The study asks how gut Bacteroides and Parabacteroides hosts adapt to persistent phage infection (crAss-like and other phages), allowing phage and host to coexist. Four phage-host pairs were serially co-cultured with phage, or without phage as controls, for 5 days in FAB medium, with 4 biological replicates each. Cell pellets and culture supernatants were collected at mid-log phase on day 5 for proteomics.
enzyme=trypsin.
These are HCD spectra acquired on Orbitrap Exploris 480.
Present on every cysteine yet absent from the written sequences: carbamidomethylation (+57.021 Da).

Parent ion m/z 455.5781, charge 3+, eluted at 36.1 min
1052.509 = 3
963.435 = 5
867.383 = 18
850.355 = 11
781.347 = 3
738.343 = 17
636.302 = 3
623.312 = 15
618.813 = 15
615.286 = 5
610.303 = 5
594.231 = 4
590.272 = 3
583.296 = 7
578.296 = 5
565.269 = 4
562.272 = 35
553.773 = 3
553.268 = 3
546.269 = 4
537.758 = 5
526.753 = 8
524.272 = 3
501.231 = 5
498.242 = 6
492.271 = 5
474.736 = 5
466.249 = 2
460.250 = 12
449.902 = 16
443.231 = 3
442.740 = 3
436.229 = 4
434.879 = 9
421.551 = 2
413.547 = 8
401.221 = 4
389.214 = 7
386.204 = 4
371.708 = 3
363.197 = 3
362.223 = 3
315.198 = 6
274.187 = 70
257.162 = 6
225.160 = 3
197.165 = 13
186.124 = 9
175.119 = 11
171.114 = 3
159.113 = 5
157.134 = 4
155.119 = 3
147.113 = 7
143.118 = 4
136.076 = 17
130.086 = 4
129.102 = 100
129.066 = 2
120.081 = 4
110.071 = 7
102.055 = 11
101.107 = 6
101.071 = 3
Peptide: KIAGKEDYADVR
Conf.: 99%
PTMs: none
Formula: C59H97N17O20
Monoisotopic mass: 1363.7096 Da
Cleavages seen: 11 of 11
Observed mass: 1363.712 Da
Order not shown by the fragments: none
Annotated peaks:
m/z 101.07: int(AG-CO)
m/z 101.11: a1
m/z 102.06: imm(E)
m/z 129.07: int(AG)
m/z 136.08: imm(Y)
m/z 175.12: y1
m/z 186.12: int(GK)
m/z 225.16: b2-NH3
m/z 257.16: y2-NH3
m/z 274.19: y2
m/z 363.20: b7-NH3(2+)
m/z 371.71: b7(2+)
m/z 386.20: int(AGKE)
m/z 389.21: y3
m/z 449.90: precursor-NH3(3+)
m/z 460.25: y4
m/z 498.24: y8(2+)
m/z 526.75: y9(2+)
m/z 537.76: b10-NH3(2+)
m/z 546.27: b10(2+)
m/z 553.27: y10-H2O(2+)
m/z 553.77: y10-H2O(2+) isotope
m/z 562.27: y10(2+)
m/z 610.30: y11-NH3(2+)
m/z 618.81: y11(2+)
m/z 623.31: y5
m/z 738.34: y6
m/z 850.36: y7-NH3
m/z 867.38: y7
m/z 1052.51: y9